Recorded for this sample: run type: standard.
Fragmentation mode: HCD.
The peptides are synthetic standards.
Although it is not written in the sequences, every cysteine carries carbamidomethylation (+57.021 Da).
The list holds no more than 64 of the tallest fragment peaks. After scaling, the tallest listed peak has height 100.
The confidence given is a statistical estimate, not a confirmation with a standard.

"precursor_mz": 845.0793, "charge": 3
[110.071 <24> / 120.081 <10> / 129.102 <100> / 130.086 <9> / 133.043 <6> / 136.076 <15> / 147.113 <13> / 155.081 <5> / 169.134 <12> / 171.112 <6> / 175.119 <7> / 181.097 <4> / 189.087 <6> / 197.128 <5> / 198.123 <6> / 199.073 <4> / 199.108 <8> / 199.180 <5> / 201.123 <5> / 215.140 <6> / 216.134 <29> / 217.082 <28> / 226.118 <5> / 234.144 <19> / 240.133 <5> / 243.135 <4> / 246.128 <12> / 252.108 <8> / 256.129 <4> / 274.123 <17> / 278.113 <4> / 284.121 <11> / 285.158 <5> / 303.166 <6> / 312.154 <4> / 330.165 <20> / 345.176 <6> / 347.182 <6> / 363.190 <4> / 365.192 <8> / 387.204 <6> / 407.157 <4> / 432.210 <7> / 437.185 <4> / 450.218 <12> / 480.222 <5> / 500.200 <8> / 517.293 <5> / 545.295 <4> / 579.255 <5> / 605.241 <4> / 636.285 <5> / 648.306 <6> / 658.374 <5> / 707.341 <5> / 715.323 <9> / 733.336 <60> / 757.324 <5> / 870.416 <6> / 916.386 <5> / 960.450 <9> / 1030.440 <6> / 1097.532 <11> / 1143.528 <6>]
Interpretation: SKSELICLYNEVHNLPGESESK (prob. 0.99)
Modifications: only the fixed ones; Monoisotopic mass: 2532.2166 Da; Precursor error: -0.2 ppm; Matched intensity: 80%; Bond coverage: 14 of 21; Measured neutral mass: 2532.216 Da
What each peak is: 110.071 imm. H, 129.102 y1-H2O, 130.086 y1-NH3, 133.043 imm. C(cam), 136.076 imm. Y, 147.113 y1, 155.081 int. PG, 189.087 int. SE-CO, 198.123 b2-H2O, 199.073 int. SE-H2O, 199.108 b2-NH3, 215.140 int. EL-CO, 216.134 b2, 217.082 int. SE, 234.144 y2, 243.135 int. EL, 246.128 int. IC-CO, 252.108 int. HN, 274.123 int. IC, 278.113 int. YN, 285.158 b3-H2O, 303.166 b3, 312.154 int. SEL-H2O, 330.165 int. SEL, 345.176 y3-H2O, 363.190 y3, 365.192 int. HNL, 387.204 int. LIC, 407.157 int. YNE, 432.210 b4, 437.185 int. CLY, 450.218 y4, 480.222 int. NEVH, 500.200 int. PGESE, 545.295 b5, 579.255 y5, 636.285 y6, 658.374 b6, 715.323 y7-H2O, 733.336 y7, 960.450 y9, 1097.532 y10